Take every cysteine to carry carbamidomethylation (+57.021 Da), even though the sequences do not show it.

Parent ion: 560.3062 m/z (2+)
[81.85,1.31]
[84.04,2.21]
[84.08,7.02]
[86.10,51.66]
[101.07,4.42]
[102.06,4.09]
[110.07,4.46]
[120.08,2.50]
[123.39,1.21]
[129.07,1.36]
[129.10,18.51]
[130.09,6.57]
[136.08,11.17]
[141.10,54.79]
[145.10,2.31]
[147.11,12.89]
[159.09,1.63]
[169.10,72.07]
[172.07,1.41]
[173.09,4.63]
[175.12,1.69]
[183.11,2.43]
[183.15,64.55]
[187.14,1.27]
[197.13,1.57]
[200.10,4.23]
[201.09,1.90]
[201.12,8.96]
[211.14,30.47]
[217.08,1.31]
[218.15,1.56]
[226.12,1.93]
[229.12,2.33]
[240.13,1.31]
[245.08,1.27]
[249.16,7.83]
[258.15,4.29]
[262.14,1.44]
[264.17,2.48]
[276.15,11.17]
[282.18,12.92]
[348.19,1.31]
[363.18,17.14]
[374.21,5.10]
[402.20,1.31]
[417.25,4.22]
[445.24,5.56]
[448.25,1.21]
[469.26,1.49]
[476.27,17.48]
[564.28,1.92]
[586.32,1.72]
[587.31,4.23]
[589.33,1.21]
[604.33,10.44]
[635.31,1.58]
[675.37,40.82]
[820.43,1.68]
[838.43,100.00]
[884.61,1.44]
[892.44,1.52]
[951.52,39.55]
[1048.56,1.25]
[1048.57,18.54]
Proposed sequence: APIYAQLSEK
Reliability: 0.99
Mods: none; Monoisotopic mass: 1118.5972 Da; Intensity explained: 87%; Backbone bonds with an ion: 7 of 9; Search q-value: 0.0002; Protein: Thioredoxin domain-containing protein (BJF96_g6890, A0A2J8CVA9); Protein positions: 51-60; Protein's organism: Verticillium dahliae; Measured neutral mass: 1118.598 Da; Termini: one end was not made by the enzyme; Residues whose order the peaks leave open: Q6-S8
Annotated peaks: 84.04 [E-H2O immonium], 84.08 [K-NH3 immonium], 86.10 [L/I immonium], 101.07 [Q immonium], 102.06 [E immonium], 129.10 [y1-H2O], 130.09 [y1-NH3], 136.08 [Y immonium], 141.10 [a2], 147.11 [y1], 169.10 [b2], 183.11 [int. LS-H2O], 183.15 [int. PI-CO], 200.10 [int. AQ], 201.12 [int. LS], 211.14 [int. PI], 217.08 [int. SE], 258.15 [y2-H2O], 264.17 [b3-H2O], 276.15 [y2], 282.18 [b3], 348.19 [int. IYA], 374.21 [int. PIY], 417.25 [a4], 445.24 [b4], 586.32 [y5-H2O], 587.31 [y5-NH3], 604.33 [y5], 675.37 [y6], 820.43 [y7-H2O], 838.43 [y7], 951.52 [y8], 1048.57 [y9]

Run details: The origin of the sample is Verticillium dahliae JR2. Sample conditions: strain: JR2; material: mycelium; medium: simulated xylem medium; time: 2 days; extract: GFP pull-down eluate. Enzyme: trypsin. MS instrument: Q Exactive HF. Fragment peaks have been charge-reduced to 1+ wherever their charge could be determined.